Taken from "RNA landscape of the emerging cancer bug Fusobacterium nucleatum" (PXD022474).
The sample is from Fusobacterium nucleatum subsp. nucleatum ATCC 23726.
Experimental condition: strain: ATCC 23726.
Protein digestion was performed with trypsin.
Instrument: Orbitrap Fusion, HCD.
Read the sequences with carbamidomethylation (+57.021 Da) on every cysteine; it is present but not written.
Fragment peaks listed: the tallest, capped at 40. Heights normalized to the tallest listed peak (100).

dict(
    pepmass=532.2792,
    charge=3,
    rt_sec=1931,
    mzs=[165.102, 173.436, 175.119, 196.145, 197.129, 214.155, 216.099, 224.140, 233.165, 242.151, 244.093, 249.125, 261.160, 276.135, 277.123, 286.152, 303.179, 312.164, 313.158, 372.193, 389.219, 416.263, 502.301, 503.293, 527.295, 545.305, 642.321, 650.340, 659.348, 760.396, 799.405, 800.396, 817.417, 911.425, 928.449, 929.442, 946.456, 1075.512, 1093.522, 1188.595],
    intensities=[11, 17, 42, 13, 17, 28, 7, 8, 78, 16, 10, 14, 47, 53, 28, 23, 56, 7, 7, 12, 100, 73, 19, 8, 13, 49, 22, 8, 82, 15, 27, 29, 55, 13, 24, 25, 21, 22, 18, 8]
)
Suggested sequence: IFQIFEGTNEIQR
Match probability: 99%
Close rivals: n/a
PTMs: none
Mass error: +0.4 ppm
Intensity explained: 87%
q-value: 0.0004
Species: Fusobacterium nucleatum
Ions assigned: {"175.119": "y1+", "303.179": "y2+", "416.263": "y3+", "545.305": "y4+", "659.348": "y5+", "760.396": "y6+", "817.417": "y7+", "946.456": "y8+", "1093.522": "y9+", "261.160": "b2+", "389.219": "b3+", "502.301": "b4+", "286.152": "y2-NH3+", "527.295": "y4-H2O+", "642.321": "y5-NH3+", "799.405": "y7-H2O+", "800.396": "y7-NH3+", "928.449": "y8-H2O+", "929.442": "y8-NH3+", "1075.512": "y9-H2O+", "1188.595": "y10-H2O+", "372.193": "b3-NH3+", "233.165": "a2+", "214.155": "QI-CO internal", "216.099": "TN internal", "242.151": "QI internal", "244.093": "NE internal", "276.135": "FQ internal"}